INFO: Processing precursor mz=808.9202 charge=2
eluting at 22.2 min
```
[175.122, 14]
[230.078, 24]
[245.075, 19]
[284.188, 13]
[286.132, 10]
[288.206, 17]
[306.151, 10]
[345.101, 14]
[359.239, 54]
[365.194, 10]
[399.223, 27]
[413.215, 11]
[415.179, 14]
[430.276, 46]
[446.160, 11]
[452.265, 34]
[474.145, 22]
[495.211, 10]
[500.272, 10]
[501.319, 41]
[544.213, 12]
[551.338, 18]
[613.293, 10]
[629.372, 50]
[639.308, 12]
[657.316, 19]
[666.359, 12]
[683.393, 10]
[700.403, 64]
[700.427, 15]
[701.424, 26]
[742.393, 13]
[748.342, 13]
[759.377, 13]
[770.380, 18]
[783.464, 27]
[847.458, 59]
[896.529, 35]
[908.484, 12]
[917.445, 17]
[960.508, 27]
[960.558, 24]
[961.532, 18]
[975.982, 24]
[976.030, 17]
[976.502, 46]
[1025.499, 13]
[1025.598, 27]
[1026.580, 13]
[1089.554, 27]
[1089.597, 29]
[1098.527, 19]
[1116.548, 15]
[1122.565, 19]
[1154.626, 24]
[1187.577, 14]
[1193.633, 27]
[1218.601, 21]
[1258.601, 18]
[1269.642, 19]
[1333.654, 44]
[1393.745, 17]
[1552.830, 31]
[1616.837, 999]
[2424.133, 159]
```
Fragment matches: y1 +R (175.122); y2 +I (288.206); y3 +A (359.239); y4 +A (430.276); y5 +A (501.319); y6 +Q (629.372); y7 +A (700.403); y8 +M[+15.9949] (847.458); y10 +EL (1089.554); y11 +E (1218.601); y12 +D (1333.654); b4 (399.223); b6 +EE (657.316); b7 +L (770.380); b8 +M[+15.9949] (917.445); b11 +AQA (1187.577); b12 +A (1258.601); y7-NH3 (683.393); y9-CH4SO (896.529); y11-CH4SO (1154.626); y12-CH4SO (1269.642); b6-H2O (639.308); b10-H2O (1098.527); p (1616.837)
Proposed peptides:
- LGIDEELM[+15.9949]AQAAAIR 0.99
Modified residues: oxidation on M8; Molecular formula: C68H117N19O24S; Error: +1.2 ppm; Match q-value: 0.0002

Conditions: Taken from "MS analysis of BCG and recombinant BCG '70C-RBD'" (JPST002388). The study checks expression of a recombinant fusion protein (MPB70 C-terminal region with the SARS-CoV-2 spike receptor-binding domain) in Mycobacterium bovis BCG. Culture filtrate and cell lysate of parental BCG and recombinant BCG 70C-RBD were separated by SDS-PAGE, and bands near 40 and 60 kDa were analysed by LC-MS/MS. Sample conditions: organism: Mycobacterium bovis BCG; medium: Sauton medium; extract: SDS-PAGE gel band, in-gel trypsin digest. Enzyme: trypsin. Data were collected on TripleTOF 5600.